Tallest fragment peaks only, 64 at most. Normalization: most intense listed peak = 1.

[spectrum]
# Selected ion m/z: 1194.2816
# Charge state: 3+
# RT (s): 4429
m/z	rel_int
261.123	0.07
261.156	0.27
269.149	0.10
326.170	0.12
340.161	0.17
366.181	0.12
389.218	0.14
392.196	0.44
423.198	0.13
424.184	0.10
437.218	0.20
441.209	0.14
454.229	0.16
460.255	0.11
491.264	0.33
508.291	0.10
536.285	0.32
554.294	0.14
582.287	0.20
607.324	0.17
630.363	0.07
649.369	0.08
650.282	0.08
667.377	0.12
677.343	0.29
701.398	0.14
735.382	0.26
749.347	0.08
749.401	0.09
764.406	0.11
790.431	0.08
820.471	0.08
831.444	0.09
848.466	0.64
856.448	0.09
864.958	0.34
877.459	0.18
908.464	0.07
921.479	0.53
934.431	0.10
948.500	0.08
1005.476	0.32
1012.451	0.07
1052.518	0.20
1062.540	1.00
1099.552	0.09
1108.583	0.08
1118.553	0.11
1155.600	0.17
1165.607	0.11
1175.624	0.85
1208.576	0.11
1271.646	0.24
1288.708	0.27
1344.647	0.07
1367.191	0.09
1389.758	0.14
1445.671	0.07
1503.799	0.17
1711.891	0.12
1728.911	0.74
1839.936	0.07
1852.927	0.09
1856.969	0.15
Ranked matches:
1. FAFAVAQLPYYPEVQGAPQNTIIGGASLWVMGGK	firm
Formula: C168H250N40O45S | Theoretical neutral mass: 3579.8224 Da | Cleavages seen: 22 of 33 | Protein's organism: Cupriavidus necator | Residues whose order the peaks leave open: F1-F3, P9-Y10, P12-Q15, G16-A17, P18-Q19, G32-K34
What each peak is: int PY (261.123); y3 (261.156); int PEV (326.170); int PQN (340.161); b3 (366.181); int AFAV (389.218); y4 (392.196); int PYY (424.184); b4 (437.218); int PQNT (441.209); int PEVQ (454.229); y5 (491.264); a5 (508.291); b5 (536.285); int PQNTI (554.294); int PEVQGA (582.287); b6 (607.324); int PYYPE (650.282); int PQNTII (667.377); y6 (677.343); b7 (735.382); int PYYPEV (749.347); y7 (790.431); a8 (820.471); b8-NH3 (831.444); b8 (848.466); y17-NH3^2+ (856.448); y17^2+ (864.958); y8 (877.459); y9 (948.500); y11 (1062.540); b10 (1108.583); y23^2+ (1155.600); y12 (1175.624); b11 (1271.646); y13 (1288.708); y26^2+ (1367.191); y14 (1389.758); y15 (1503.799); y17-NH3 (1711.891); y17 (1728.911); y19-NH3 (1839.936); b17 (1852.927); y19 (1856.969)

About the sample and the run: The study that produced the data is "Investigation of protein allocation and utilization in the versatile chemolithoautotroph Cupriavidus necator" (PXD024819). The analysed material came from Cupriavidus necator H16. Experimental condition: strain: H16 (DSM 428); genome: GCA_000009285.2; material: whole cells; setting: chemostat steady state; medium: minimal medium, ammonium limitation (fructose carbon source); dilution rate: 0.20 per hour. The protein sample was treated with trypsin for digestion. How were the spectra acquired? On Q Exactive HF, using HCD.